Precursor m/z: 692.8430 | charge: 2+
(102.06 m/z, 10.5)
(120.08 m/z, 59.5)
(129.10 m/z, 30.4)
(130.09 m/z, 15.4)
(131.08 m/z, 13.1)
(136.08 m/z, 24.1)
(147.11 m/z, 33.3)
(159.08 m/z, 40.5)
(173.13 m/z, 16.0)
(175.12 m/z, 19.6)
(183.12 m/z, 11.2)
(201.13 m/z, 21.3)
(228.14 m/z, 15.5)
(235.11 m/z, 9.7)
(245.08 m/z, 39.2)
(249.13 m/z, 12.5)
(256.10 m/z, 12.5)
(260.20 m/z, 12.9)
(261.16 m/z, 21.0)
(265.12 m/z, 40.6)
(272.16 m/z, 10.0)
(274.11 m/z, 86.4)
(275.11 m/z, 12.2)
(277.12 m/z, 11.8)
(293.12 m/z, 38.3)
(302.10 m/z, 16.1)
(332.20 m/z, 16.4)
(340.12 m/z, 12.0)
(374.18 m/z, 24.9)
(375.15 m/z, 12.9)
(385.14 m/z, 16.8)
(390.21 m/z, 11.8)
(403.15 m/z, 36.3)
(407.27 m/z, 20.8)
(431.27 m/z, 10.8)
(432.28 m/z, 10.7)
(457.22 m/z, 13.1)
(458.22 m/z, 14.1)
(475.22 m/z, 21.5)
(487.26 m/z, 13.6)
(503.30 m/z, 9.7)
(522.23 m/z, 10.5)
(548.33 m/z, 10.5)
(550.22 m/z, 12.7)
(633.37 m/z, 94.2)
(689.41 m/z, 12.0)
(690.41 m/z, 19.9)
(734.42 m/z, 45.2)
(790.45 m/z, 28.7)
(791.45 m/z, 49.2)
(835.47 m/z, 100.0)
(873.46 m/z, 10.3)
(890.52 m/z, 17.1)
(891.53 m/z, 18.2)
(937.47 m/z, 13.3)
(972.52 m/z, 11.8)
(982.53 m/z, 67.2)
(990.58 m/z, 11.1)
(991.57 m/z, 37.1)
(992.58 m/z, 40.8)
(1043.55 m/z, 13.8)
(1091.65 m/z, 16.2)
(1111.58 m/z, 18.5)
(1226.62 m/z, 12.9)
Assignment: TGDEFTTPEFIK
Conf.: very strong
PTMs: none | Bond coverage: 9 of 11 | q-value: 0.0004
What each peak is:
102.06 E immonium
120.08 F immonium
129.10 y1-H2O
130.09 y1-NH3
131.08 a2
147.11 y1
159.08 b2
245.08 DE internal
249.13 FT internal
256.10 b3-H2O
260.20 y2
261.16 FI internal
274.11 b3
277.12 EF internal
302.10 GDE internal
374.18 PEF internal
375.15 a4
385.14 b4-H2O
403.15 b4
407.27 y3
475.22 TPEF internal
487.26 PEFI internal
522.23 a5
550.22 b5
633.37 y5
734.42 y6
835.47 y7
982.53 y8
1111.58 y9
1226.62 y10

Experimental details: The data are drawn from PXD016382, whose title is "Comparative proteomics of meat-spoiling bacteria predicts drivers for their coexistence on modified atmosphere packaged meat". The sample: material: bacterial cells; medium: meat simulation medium; time: exponential growth phase. Cleavage enzyme: trypsin. Recorded with HCD fragmentation (instrument: Q Exactive HF-X).